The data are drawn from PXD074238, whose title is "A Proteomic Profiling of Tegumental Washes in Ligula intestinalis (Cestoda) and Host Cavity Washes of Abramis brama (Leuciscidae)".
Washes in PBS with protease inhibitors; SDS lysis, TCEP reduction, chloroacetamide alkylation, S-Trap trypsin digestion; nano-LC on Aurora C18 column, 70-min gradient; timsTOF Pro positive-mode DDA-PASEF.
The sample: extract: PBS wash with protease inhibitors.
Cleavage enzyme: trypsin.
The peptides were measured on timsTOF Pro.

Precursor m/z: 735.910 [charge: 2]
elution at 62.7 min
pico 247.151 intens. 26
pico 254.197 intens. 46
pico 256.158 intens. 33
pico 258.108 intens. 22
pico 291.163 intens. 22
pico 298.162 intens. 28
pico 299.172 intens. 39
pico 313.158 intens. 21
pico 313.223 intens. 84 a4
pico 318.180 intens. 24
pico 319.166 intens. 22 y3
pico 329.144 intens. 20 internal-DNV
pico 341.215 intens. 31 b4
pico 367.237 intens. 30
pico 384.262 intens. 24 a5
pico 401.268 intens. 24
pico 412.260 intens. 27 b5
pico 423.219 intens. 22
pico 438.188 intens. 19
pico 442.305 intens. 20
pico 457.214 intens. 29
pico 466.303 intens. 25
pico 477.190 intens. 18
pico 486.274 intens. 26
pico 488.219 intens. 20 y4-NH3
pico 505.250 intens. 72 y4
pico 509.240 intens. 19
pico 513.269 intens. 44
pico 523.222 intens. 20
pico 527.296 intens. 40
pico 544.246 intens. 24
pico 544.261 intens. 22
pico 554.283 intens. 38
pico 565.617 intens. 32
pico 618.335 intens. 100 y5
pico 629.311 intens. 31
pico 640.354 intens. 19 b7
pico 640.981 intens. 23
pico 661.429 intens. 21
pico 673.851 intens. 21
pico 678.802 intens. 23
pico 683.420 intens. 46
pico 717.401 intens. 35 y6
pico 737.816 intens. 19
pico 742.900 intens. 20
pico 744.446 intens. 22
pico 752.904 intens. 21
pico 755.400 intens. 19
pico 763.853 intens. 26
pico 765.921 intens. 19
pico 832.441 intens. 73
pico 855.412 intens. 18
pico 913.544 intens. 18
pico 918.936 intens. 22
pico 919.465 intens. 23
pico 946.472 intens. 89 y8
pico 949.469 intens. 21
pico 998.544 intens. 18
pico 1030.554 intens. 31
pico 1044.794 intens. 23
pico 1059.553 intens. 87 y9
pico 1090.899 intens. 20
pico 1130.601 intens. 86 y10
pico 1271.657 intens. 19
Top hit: GGIIAIDNVLWSGR (0.99)
Mods: none; Elemental formula: C66H107N19O19; Theoretical neutral mass: 1469.7991 Da; Share of listed intensity explained: 35%; Backbone bonds with an ion: 8 of 13; Neutral mass: 1469.805 Da; Order not fixed by the main ion series: G1-I4, S12-R14